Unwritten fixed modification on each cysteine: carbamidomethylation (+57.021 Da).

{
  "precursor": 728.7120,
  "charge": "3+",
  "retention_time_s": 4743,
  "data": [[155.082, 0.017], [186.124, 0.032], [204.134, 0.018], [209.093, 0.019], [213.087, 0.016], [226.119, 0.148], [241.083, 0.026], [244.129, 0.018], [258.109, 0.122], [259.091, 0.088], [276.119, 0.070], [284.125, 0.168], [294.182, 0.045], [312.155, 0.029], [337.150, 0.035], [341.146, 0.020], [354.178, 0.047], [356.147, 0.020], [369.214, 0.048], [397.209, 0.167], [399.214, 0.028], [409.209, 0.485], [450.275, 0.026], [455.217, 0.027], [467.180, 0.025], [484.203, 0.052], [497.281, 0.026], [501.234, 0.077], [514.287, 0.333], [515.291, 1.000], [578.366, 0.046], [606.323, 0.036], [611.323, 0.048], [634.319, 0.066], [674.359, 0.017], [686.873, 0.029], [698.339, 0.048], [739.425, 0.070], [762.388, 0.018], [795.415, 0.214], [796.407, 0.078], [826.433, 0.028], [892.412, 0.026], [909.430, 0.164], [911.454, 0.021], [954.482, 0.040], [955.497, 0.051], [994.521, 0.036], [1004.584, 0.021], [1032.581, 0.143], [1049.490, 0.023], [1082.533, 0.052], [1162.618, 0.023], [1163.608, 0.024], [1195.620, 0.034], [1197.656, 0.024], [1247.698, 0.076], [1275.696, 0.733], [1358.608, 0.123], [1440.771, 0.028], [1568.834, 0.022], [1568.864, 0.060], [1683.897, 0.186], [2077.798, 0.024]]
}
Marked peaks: b_2-H2O at 226.119; b_2 at 244.129; y_2-H2O at 258.109; y_2-NH3 at 259.091; y_2 at 276.119; int(PPV) at 294.182; int(PVD) at 312.155; int(DPQ) at 341.146; int(PQQ) at 354.178; int(PEE) at 356.147; int(PPVD) at 409.209; int(PAPAI) at 450.275; int(PEEV) at 455.217; y_4-NH3 at 484.203; y_4 at 501.234; int(PPVDPQ) at 634.319; b_13 2+ at 686.873; b_6 at 698.339; b_7 at 826.433; y_8-NH3 at 892.412; y_8 at 909.430; b_9 at 994.521; b_11 at 1162.618; a_12 at 1247.698; b_12 at 1275.696; y_15-NH3 at 1568.834; b_15 at 1568.864; b_16 at 1683.897
Candidate: DKPEEVKPAPAIPPVDPQQE
Match probability: 99%
Close rivals: none close
PTMs: none
Elemental formula: C97H154N24O33
Theoretical neutral mass: 2183.1110 Da
Precursor mass error: +1.4 ppm
Share of listed intensity explained: 47%
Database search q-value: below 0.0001
Order not fixed by the main ion series: D1-K2, P3-V6, P8-A9, P10-A11, P14-V15, P17-Q18, Q19-E20

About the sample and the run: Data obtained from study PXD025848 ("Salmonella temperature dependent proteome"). The biological material was derived from Salmonella enterica subsp. enterica serovar Typhimurium str. 14028S. Conditions of this sample: strain: 14028s (NCTC 12023); genotype: wild type; material: whole cell lysate; treatment: growth temperature 20 °C; medium: LB medium. Digestion enzyme: trypsin. MS used: Q Exactive.